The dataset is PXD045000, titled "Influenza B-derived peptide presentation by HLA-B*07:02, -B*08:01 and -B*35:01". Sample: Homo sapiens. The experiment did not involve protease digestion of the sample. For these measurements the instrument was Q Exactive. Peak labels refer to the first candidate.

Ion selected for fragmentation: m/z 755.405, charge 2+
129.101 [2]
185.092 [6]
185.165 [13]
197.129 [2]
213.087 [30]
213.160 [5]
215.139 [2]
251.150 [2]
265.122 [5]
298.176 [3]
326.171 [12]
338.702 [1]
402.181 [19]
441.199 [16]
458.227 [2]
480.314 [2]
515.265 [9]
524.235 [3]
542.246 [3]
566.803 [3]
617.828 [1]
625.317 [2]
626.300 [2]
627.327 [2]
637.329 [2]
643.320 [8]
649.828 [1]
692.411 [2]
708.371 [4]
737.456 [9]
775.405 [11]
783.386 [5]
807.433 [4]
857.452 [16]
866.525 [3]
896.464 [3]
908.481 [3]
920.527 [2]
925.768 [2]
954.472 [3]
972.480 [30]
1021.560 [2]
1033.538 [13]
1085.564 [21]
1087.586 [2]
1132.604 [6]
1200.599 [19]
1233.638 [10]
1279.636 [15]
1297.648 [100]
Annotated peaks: 265.122 (y2 +VM[Oxidation]), 402.181 (y3 +H), 515.265 (y4 +I), 643.320 (y5 +Q), 857.452 (y7 +TL), 972.480 (y8 +D), 1085.564 (y9 +I), 1200.599 (y10 +D), 1297.648 (y11 +P), 213.160 (b2 +VL), 626.300 (y5-NH3), 692.411 (y6-CH4SO), 908.481 (y8-CH4SO), 954.472 (y8-H2O), 1279.636 (y11-H2O), 185.165 (a2), 185.092 (int. PD-CO), 197.129 (int. TL-H2O), 213.087 (int. PD), 215.139 (int. TL), 251.150 (int. IH), 326.171 (int. LPD), 441.199 (int. PDID), 458.227 (int. DTLQ), 542.246 (int. PDIDT)
Rank 1: VLPDIDTLQIHVM[Oxidation] (99%)
Modifications: oxidation on M13; Formula: C67H112N16O21S; Calculated monoisotopic mass: 1508.7909 Da; Backbone bonds with an ion: 9 of 12; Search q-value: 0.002; Neutral mass: 1508.795 Da; Residues the ladder does not order: V1-L2, T7-L8, V12-M13